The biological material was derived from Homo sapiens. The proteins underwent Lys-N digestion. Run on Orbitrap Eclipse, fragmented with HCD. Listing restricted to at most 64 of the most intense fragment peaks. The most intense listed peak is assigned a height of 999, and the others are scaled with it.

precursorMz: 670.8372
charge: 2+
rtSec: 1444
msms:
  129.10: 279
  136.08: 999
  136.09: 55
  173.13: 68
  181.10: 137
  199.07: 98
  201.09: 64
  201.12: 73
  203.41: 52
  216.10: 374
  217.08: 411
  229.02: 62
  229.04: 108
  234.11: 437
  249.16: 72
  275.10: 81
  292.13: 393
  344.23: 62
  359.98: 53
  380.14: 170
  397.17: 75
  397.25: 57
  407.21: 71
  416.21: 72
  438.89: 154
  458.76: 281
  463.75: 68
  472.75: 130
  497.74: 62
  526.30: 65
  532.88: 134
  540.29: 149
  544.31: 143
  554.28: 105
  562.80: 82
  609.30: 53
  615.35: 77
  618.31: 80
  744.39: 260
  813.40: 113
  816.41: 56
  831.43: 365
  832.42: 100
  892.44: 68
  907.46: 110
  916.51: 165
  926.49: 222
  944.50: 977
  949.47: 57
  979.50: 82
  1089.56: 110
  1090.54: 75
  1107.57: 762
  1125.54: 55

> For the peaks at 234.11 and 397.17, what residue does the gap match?
Taking the difference yields 163.06, in agreement with tyrosine (Y), residue mass 163.06.

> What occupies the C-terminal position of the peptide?
Serine, symbol S.

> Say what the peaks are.
234.11 (y2); 397.17 (y3); 1125.54 (y10); 344.23 (b3); 544.31 (b5); 615.35 (b6); 744.39 (b7); 831.43 (b8); 416.21 (b8++); 944.50 (b9); 472.75 (b9++); 1107.57 (b10); 554.28 (b10++); 618.31 (b11++); 216.10 (y2-H2O); 217.08 (y2-NH3); 380.14 (y3-NH3); 397.25 (b4-H2O); 526.30 (b5-H2O); 813.40 (b8-H2O); 407.21 (b8-H2O++); 926.49 (b9-H2O); 463.75 (b9-H2O++); 1089.56 (b10-H2O); 1090.54 (b10-NH3); 609.30 (b11-H2O++); 916.51 (a9); 173.13 (int(SL-CO)); 201.09 (int(AE)); 201.12 (int(SL)); 292.13 (int(YQ)); 136.08 (imm(Y))

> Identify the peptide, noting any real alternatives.
KSKAEAESLYQS (99%)

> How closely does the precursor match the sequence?
The deviation from the calculated m/z of 670.8383 is -1.6 ppm.

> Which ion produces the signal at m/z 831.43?
The ion observed at m/z 831.43 is b8. It represents the first 8 residues (KSKAEAES), charge 1+.

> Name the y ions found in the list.
y2, y3 and y10.

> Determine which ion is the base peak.
The peak at m/z 136.08 is the ion imm(Y), which here means the immonium ion of tyrosine.